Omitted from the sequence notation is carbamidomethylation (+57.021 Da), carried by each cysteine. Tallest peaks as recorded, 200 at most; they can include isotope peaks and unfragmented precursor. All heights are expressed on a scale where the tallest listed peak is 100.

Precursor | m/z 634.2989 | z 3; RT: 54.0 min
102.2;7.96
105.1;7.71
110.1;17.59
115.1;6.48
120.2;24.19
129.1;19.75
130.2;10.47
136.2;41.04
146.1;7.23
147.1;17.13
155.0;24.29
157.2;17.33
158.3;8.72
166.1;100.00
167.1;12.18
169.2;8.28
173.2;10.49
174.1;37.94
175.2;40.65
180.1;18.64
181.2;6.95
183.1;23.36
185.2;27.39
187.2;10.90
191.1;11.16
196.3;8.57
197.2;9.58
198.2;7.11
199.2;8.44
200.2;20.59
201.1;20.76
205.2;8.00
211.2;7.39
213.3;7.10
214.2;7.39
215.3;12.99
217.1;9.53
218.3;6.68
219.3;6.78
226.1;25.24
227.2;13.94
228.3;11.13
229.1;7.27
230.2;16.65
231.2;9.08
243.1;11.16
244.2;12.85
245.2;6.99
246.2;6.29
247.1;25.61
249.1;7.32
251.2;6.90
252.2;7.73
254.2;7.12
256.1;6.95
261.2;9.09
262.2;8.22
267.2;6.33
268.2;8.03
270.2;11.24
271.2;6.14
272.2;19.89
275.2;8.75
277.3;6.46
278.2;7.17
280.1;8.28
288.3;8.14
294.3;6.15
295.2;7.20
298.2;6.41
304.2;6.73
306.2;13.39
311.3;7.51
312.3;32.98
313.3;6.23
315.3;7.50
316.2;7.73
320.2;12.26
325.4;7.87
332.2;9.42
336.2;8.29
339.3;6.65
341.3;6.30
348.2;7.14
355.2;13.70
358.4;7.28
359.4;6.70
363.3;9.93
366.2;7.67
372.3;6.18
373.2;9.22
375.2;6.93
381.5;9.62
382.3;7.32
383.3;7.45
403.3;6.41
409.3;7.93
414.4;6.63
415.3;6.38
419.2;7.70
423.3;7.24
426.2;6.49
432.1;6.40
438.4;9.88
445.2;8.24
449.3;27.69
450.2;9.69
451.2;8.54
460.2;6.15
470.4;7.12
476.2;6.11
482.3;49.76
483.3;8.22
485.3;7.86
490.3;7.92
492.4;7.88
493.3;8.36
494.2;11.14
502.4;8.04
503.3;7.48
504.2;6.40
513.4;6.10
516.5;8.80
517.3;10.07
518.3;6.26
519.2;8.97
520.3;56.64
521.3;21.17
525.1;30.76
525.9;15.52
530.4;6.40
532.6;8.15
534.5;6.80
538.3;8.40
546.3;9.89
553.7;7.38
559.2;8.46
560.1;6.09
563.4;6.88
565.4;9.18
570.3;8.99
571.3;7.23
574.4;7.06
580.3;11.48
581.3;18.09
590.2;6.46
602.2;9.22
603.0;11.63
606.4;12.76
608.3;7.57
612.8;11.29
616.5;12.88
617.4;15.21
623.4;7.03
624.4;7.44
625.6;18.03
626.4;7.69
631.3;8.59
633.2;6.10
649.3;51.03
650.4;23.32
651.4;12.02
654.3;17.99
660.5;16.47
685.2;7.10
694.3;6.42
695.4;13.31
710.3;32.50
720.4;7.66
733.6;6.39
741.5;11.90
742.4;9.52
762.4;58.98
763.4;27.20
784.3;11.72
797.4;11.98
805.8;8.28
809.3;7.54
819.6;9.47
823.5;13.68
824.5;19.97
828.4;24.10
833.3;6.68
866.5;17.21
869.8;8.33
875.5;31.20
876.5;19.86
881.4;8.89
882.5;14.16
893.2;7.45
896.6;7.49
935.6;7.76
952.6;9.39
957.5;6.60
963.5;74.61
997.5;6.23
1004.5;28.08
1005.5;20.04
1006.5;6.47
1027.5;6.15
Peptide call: VM(+15.99)GDYSDIEIIEAHHR
Est. probability: 0.99
Modified residues: oxidation on M2; Elemental formula: C81H125N23O28S; Calculated mass: 1899.8785 Da; Backbone bonds with an ion: 13 of 15; Observed mass: 1899.875 Da; Order not fixed by the main ion series: V1-M2, S6-D7
Fragment assignments:
m/z 175.2: y1+
m/z 312.3: y2+
m/z 449.3: y3+
m/z 520.3: y4+
m/z 649.3: y5+
m/z 762.4: y6+
m/z 875.5: y7+
m/z 1004.5: y8+
m/z 660.5: y11++
m/z 247.1: b2+
m/z 304.2: b3+
m/z 419.2: b4+
m/z 784.3: b7+
m/z 631.3: y5-H2O+
m/z 110.1: immonium H
m/z 136.2: immonium Y
m/z 450.2: y3+ isotope
m/z 521.3: y4+ isotope
m/z 650.4: y5+ isotope
m/z 763.4: y6+ isotope
m/z 876.5: y7+ isotope
m/z 1005.5: y8+ isotope

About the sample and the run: Peptides were produced with trypsin as the protease. Acquisition instrument: Orbitrap Fusion Lumos. Fragment tolerance: 0.5 m/z.